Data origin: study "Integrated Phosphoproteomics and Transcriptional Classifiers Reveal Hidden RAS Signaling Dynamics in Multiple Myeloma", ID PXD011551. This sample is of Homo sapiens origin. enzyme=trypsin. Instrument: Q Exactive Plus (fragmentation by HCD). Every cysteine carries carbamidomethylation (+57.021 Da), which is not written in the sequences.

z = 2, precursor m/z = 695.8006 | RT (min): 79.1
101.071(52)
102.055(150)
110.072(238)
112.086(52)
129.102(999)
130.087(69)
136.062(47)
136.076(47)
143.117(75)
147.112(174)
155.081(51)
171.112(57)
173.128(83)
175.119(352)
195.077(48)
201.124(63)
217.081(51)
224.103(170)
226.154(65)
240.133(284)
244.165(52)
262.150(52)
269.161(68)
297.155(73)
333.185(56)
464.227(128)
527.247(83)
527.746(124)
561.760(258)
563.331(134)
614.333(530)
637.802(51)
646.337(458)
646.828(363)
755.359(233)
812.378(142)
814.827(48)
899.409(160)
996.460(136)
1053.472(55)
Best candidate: GLS[+79.9663]GPSGPGHMASR, probability 99%
Theoretical neutral mass: 1389.5860 Da
Precursor error: +0.4 ppm
Matched intensity: 38%
Backbone bonds with an ion: 10 of 13
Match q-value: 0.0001
From protein: Scaffold attachment factor B2 (SAFB2, Q14151)
Residues: 884-897
Neutral mass: 1389.587 Da
Order not fixed by the main ion series: G1-L2, P8-H10
Fragment annotation:
mz,ion
175.12,y1
240.13,b3-H3PO4
561.76,y12-H3PO4^2+
110.07,imm H
755.36,y7
899.41,y9
812.38,y8
996.46,y10
464.23,y4
527.25,y11^2+
143.12,a2
297.16,b4-H3PO4
171.11,b2
333.19,y3
262.15,y2
112.09,imm R-NH3